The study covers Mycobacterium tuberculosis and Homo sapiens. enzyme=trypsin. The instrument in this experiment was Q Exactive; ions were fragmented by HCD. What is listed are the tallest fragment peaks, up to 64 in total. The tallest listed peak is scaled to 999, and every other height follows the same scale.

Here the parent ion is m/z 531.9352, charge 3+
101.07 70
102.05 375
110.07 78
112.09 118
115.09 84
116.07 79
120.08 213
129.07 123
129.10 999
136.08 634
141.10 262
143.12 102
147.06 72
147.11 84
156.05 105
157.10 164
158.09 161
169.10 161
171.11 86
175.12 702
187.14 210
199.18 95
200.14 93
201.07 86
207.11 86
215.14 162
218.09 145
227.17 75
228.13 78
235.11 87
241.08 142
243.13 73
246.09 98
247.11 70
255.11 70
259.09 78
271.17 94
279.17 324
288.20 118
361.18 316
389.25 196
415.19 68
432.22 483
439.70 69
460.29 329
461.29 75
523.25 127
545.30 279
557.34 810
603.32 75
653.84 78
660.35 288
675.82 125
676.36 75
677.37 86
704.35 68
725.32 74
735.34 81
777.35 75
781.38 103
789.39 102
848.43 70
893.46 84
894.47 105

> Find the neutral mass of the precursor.
Computed: 1592.784 Da. Method: (m/z − 1.00728) × 3.

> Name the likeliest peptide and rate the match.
{"AKAYLEEECPATLR": 0.99}

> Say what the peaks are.
102.05 (Imm-E), 112.09 (Imm-R-NH3), 136.08 (Imm-Y), 158.09 (y1-NH3), 175.12 (y1), 200.14 (b2), 271.17 (b3), 279.17 (y5^2), 288.20 (y2), 389.25 (y3), 460.29 (y4), 557.34 (y5), 660.35 (y6), 676.36 (b6), 789.39 (y7)